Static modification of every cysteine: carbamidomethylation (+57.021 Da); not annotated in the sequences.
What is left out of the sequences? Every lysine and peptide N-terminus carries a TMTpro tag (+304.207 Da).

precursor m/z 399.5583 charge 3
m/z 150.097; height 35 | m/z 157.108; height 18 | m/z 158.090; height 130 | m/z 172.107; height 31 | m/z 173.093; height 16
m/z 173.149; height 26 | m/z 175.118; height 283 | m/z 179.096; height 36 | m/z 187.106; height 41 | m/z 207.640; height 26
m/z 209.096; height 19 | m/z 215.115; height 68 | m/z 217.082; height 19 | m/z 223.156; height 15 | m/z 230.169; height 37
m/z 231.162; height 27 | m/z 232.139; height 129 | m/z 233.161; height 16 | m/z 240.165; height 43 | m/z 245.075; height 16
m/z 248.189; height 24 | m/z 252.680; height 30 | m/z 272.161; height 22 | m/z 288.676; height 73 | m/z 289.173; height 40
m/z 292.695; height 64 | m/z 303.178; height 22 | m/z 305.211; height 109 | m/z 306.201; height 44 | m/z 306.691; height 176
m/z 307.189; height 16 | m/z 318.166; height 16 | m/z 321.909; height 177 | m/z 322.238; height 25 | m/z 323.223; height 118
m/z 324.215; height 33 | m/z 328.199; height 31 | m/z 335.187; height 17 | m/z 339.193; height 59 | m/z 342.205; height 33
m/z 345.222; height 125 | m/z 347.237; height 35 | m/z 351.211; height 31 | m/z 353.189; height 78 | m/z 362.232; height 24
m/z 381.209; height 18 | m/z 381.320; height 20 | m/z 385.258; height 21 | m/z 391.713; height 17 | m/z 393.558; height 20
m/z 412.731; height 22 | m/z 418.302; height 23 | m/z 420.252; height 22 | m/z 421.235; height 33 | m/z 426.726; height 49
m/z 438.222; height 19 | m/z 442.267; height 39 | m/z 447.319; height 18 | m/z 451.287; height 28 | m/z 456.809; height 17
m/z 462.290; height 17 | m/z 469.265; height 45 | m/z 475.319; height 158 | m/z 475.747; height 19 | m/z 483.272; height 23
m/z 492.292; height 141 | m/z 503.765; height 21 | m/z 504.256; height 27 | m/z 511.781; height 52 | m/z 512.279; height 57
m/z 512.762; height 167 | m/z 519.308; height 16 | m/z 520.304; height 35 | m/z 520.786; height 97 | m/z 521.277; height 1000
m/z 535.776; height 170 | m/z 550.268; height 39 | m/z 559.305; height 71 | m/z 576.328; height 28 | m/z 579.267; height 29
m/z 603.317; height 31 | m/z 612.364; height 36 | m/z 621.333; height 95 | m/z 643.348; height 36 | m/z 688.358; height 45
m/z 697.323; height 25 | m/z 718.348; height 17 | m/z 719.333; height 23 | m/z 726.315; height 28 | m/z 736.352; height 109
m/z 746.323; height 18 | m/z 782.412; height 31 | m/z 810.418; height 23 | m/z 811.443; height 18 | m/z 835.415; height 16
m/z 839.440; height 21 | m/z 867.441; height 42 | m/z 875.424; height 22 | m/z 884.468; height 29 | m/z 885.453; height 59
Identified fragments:
157.108  y(1)-H2O
158.090  y(1)-NH3
175.118  y(1)
215.115  y(2)-NH3
231.162  b(1)++
232.139  y(2)
288.676  b(2)++
305.211  whole tag
328.199  y(3)-NH3
345.222  y(3)
353.189  b(3)++
393.558  prec-H2O+++
426.726  b(4)++
483.272  b(5)++
492.292  y(4)
511.781  b(6)++
512.279  b(6)++ 13C
559.305  b(2)-NH3
603.317  y(5)-H2O
621.333  y(5)
688.358  b(3)-NH3
718.348  y(6)-H2O
719.333  y(6)-NH3
736.352  y(6)
835.415  b(4)-NH3
Peptide: RDEFLGR (prob. 99%)
Mass error: -8.6 ppm
Matched intensity: 32%
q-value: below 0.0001
Residues the ladder does not order: none

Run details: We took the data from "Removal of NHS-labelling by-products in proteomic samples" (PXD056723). The study's record names Homo sapiens and Bos taurus. Sample details: strain: Expi293; material: cell line tryptic peptides; treatment: Tris quench. Peptides were produced with trypsin as the protease. Fragmentation: HCD; instrument: Orbitrap Ascend.